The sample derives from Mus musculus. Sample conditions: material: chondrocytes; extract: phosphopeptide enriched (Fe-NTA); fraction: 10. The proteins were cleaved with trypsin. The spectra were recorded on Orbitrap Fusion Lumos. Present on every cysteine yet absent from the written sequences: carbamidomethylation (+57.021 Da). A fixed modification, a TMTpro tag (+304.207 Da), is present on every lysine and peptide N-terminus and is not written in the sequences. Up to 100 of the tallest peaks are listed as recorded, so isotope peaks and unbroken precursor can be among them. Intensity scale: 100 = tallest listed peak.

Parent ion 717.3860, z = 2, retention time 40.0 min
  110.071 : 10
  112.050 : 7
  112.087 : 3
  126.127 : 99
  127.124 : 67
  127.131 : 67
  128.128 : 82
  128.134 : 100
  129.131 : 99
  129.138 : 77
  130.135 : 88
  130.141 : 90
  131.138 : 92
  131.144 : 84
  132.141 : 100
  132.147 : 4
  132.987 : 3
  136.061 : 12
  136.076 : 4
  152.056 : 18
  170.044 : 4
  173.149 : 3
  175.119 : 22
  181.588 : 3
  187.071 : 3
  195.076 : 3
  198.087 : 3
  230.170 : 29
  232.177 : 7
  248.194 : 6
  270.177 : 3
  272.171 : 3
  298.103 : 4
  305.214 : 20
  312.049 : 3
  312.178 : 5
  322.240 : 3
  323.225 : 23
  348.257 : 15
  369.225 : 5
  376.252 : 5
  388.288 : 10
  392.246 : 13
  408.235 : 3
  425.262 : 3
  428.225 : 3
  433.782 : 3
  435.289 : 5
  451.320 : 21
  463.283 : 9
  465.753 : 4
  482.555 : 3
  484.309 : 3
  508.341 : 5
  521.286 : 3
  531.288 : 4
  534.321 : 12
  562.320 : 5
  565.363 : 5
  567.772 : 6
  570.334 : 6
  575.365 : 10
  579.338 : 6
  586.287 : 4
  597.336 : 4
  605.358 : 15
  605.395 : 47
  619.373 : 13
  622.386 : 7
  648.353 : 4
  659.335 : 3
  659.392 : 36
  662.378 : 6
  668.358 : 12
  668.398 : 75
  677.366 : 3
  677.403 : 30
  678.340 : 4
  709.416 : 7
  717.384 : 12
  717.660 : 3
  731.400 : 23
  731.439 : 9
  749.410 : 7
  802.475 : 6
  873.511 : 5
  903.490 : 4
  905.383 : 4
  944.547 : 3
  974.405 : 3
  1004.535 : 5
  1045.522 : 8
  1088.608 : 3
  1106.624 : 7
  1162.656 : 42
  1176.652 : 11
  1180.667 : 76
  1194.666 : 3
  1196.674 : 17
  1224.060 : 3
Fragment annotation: y1 +K = 451.32, y2 +G = 508.34, y3 +P = 605.40, b1 +S = 392.25, b2 +A = 463.28, b3 +A = 534.32, b4 +A = 605.36, b5 +G = 662.38, y5-H3PO4 = 731.44, y6-H3PO4 = 802.48, y7-H3PO4 = 873.51, y8-H3PO4 = 944.55, b6-H3PO4 = 731.40, a2 = 435.29, p-H3PO4++ = 668.40, p++ = 717.38, cleaved tag = 305.21, reporter ion = 126.13, reporter ion = 127.12, reporter ion = 127.13, reporter ion = 128.13, reporter ion = 128.13, reporter ion = 129.13, reporter ion = 129.14, reporter ion = 130.14, reporter ion = 130.14, reporter ion = 131.14, reporter ion = 131.14, reporter ion = 132.14, reporter ion = 132.15
Top candidate: SAAAGS[+79.9663]PGK
Probability: 99%
Formula: C46[13C]14H103N12[15N]4O21P
Intensity explained: 69%
Bonds covered: 8 of 8
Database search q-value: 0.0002
From protein: Pericentrin (Pcnt, P48725)
Location: 2833-2841
Protein's organism: Mus musculus